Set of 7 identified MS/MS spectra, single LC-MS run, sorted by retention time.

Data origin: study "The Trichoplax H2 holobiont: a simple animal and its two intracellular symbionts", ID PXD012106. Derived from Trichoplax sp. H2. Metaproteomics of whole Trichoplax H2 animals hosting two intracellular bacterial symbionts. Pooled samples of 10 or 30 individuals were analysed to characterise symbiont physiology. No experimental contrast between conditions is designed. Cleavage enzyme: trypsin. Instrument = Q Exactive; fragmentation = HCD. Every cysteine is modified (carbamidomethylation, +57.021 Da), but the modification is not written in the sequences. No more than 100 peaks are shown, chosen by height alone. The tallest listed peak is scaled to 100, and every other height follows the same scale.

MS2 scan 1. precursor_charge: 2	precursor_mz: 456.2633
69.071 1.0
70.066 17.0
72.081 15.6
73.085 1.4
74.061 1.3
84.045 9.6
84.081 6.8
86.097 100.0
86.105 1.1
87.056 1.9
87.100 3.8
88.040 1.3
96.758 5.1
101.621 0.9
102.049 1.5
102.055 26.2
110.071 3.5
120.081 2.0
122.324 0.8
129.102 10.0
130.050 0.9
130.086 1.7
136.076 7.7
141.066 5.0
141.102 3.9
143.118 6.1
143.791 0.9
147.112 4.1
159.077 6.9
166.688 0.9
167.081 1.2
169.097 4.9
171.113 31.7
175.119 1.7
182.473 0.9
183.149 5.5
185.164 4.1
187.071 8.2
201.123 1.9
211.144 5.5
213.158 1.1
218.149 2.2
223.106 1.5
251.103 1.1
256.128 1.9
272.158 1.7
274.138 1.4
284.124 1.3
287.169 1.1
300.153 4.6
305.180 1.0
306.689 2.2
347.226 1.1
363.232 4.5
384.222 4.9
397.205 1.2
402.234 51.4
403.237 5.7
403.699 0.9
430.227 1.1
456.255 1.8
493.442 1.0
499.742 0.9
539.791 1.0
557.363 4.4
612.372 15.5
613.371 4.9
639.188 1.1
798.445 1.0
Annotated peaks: 147.112 y1 +K, 218.149 y2 +A, 305.180 y3 +S, 402.234 y4 +P, 612.372 y6 +PI, 306.689 y6^2, 798.445 y8 +GE, 171.113 b2 +LG, 300.153 b3 +E, 397.205 b4 +P, 129.102 y1-H2O, 130.086 y1-NH3, 201.123 y2-NH3, 287.169 y3-H2O, 384.222 y4-H2O, 143.118 a2, 272.158 a3, 141.066 SA-H2O internal, 159.077 SA internal, 183.149 PI-CO internal, 187.071 GE internal, 211.144 PI internal, 256.128 PSA internal, 284.124 GEP internal, 70.066 immonium P, 84.045 immonium E-H2O, 84.081 immonium K-NH3, 86.097 immonium L/I, 102.055 immonium E, 87.100 immonium L/I isotope, 403.237 y4 isotope, 613.371 y6 isotope
Proposed peptides:
1. LGEPIPSAK, very strong, 99%
Protein match: Fumarylacetoacetase (TRIADDRAFT_49733, B3RHY9)
Residues: 209-217
Neutral mass: 910.512 Da

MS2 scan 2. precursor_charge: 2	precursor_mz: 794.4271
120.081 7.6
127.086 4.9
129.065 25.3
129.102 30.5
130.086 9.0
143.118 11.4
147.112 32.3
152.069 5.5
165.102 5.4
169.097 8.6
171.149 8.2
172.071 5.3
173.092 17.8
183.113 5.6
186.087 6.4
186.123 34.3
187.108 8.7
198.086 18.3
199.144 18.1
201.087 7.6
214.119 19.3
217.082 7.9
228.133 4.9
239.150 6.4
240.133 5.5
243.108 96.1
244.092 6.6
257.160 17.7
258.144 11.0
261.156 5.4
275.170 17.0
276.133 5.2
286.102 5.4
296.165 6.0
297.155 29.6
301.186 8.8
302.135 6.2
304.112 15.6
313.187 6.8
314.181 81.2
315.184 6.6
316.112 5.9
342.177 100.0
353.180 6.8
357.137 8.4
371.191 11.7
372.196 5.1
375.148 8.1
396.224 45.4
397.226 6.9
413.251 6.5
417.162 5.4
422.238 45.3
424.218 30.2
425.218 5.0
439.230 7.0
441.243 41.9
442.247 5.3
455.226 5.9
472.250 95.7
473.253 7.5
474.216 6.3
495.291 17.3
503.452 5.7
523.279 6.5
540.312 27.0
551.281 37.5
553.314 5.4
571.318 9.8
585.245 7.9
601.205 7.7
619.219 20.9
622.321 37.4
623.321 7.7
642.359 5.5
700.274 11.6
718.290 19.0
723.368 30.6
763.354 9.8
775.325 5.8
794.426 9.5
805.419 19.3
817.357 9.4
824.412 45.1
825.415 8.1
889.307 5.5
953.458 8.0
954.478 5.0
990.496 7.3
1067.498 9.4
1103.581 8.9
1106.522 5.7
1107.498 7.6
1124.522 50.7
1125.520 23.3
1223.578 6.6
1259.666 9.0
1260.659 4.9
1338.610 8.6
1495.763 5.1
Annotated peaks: 147.112 y1 +K, 261.156 y3 +GG, 472.250 y5 +PN, 571.318 y6 +V, 642.359 y7 +A, 805.419 y8 +Y, 1259.666 y13, 129.102 y1-H2O, 130.086 y1-NH3, 186.123 y2-H2O, 187.108 y2-NH3, 455.226 y5-NH3, 198.086 b3-H2O, 439.230 b6-H2O, 794.426 prec^2, 473.253 y5 isotope, 1260.659 y13 isotope
Proposed peptides:
1. GTGIGALNVYAVPNGGK, strong, 90%
Protein match: MAM domain-containing protein (TRIADDRAFT_64188, B3S5U0)
Residues: 1358-1374
Neutral mass: 1586.840 Da
Further peaks fit a co-eluting peptide: GANVVVSDTAEDVGNETTAEFQK [z=3] - 129.065 b2, 243.108 b3, 275.170 y2, 342.177 b4, 422.238 y3, 441.243 b5, 540.312 b6, 551.281 y4, 622.321 y5, 723.368 y6, 824.412 y7, 953.458 y8, 1067.498 y9, 1124.522 y10, 1223.578 y11, 1338.610 y12

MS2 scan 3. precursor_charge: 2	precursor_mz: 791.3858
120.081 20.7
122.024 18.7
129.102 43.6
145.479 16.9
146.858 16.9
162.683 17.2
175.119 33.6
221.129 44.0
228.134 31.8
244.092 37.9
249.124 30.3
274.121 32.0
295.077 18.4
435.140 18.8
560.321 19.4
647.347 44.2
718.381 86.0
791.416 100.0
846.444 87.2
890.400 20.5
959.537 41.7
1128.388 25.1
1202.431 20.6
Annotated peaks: 175.119 y1 +R, 560.321 y5, 647.347 y6 +S, 718.381 y7 +A, 846.444 y8 +Q, 959.537 y9 +L, 249.124 b2 +TF, 221.129 a2, 244.092 DQ internal, 120.081 immonium F
Proposed peptides:
1. TFDQMLQASTNAVR, very strong, 99%
Protein match: Doublecortin domain-containing protein (TRIADDRAFT_54943, B3RTF1)
Residues: 114-127
Neutral mass: 1580.757 Da

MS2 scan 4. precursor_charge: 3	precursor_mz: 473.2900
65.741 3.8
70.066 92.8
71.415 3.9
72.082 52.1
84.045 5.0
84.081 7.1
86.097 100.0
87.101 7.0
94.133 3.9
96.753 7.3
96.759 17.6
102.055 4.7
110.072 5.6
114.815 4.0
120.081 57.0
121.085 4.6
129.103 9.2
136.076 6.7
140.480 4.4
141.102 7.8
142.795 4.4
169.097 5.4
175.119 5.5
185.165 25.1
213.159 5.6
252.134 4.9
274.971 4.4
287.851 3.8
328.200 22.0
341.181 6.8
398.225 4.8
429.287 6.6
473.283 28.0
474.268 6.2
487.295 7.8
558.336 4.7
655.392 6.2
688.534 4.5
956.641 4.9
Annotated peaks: 175.119 y1 +R, 487.295 y4 +LAQ, 558.336 y5 +A, 655.392 y6 +P, 328.200 y6^2, 213.159 b2 +VI, 185.165 a2, 141.102 AP-CO internal, 169.097 AP internal, 341.181 PTAA internal, 70.066 immonium P, 72.082 immonium V, 84.045 immonium Q-NH3, 86.097 immonium L/I, 87.101 immonium L/I isotope
Proposed peptides:
1. VIPTAAPLPALAQR, strong, 90%
Protein match: Cytosol aminopeptidase domain-containing protein (TRIADDRAFT_64124, B3S3I0)
Residues: 467-480
Neutral mass: 1416.848 Da

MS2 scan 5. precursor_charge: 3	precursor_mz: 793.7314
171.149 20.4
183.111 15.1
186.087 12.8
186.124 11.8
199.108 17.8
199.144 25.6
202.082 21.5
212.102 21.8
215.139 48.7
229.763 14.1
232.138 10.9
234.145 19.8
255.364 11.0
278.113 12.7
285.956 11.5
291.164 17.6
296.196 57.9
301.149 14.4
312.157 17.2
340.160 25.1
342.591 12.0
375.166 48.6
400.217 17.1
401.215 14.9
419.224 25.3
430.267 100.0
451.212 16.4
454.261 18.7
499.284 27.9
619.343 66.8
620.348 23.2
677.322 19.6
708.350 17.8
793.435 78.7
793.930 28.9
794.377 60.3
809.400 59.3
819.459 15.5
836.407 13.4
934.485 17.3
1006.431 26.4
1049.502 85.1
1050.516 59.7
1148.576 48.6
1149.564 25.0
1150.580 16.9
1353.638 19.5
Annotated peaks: 234.145 y2 +SK, 430.267 y4 +PV, 708.350 y6 +YD, 809.400 y7 +T, 1353.638 y12, 677.322 y12^2, 199.144 b2 +VV, 400.217 b4 +SN, 499.284 b5 +V, 171.149 a2, 301.149 VSN internal, 312.157 DPV internal
Proposed peptides:
1. VVSNVVLSNNPEGNFTYDPVSK, strong, 90%
Protein match: MHD domain-containing protein (TRIADDRAFT_21237, B3RNL1)
Residues: 315-336
Neutral mass: 2378.172 Da

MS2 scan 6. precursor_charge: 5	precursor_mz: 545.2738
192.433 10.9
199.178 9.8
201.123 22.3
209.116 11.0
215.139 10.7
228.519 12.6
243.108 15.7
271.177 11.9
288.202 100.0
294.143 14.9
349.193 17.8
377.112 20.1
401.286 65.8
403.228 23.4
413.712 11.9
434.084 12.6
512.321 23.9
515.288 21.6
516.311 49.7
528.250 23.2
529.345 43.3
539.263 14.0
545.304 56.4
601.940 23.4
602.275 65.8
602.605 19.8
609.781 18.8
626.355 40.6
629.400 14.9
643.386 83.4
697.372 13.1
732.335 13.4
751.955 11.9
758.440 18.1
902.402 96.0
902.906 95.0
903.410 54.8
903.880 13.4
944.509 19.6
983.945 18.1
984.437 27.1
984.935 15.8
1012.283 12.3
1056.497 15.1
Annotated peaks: 288.202 y2 +IR, 401.286 y3 +L, 529.345 y4 +Q, 643.386 y5 +N, 697.372 b6, 349.193 b6^2, 413.712 b7^2 +E, 528.250 b10^2 +GGD, 609.781 b11^2 +Y, 902.402 b16^2, 601.940 b16^3, 983.945 b17^2 +Y, 271.177 y2-NH3, 512.321 y4-NH3, 626.355 y5-NH3, 243.108 NQ internal, 902.906 b16^2 isotope, 903.410 b16^2 2nd isotope
Proposed peptides:
1. KGNHFIEGGDYGNREEYINQLIR, strong, 90%
Protein match: Large ribosomal subunit protein uL30 (TRIADDRAFT_36785, B3SD15)
Residues: 220-242
Neutral mass: 2721.333 Da

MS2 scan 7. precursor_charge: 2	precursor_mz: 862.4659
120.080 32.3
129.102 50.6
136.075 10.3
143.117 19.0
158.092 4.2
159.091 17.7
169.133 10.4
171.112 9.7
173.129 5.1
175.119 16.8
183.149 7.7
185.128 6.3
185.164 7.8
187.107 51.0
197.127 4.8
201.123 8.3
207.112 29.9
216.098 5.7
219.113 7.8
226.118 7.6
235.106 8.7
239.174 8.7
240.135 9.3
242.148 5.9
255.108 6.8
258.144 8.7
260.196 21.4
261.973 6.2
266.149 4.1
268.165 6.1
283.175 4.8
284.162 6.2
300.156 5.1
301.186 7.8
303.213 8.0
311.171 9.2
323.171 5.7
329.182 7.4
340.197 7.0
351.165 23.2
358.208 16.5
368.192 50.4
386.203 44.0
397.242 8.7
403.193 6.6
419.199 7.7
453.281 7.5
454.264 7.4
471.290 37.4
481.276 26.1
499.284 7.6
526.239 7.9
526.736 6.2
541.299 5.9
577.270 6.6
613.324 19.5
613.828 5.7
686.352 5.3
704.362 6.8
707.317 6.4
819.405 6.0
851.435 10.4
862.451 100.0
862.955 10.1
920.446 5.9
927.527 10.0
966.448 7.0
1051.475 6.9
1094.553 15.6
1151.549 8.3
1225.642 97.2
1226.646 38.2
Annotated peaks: 260.196 y2 +KL, 1225.642 y10, 613.324 y10^2, 171.112 b2 +GL, 258.144 b3 +S, 329.182 b4 +A, 386.203 b5 +G, 499.284 b6 +I, 240.135 b3-H2O, 311.171 b4-H2O, 368.192 b5-H2O, 481.276 b6-H2O, 143.117 a2, 301.186 a4, 358.208 a5, 471.290 a6, 173.129 LS-CO internal, 201.123 LS internal, 216.098 SAG internal, 242.148 AGI internal, 268.165 GIP internal, 541.299 PSLDK internal, 704.362 PSLDKY internal, 120.080 immonium F, 136.075 immonium Y, 613.828 y10^2 isotope, 1226.646 y10 isotope
Proposed peptides:
1. GLSAGIPSLDKYFDKL, strong, 90%
Protein match: Tr-type G domain-containing protein (TRIADDRAFT_37398, B3RSP1)
Residues: 813-828
Neutral mass: 1722.917 Da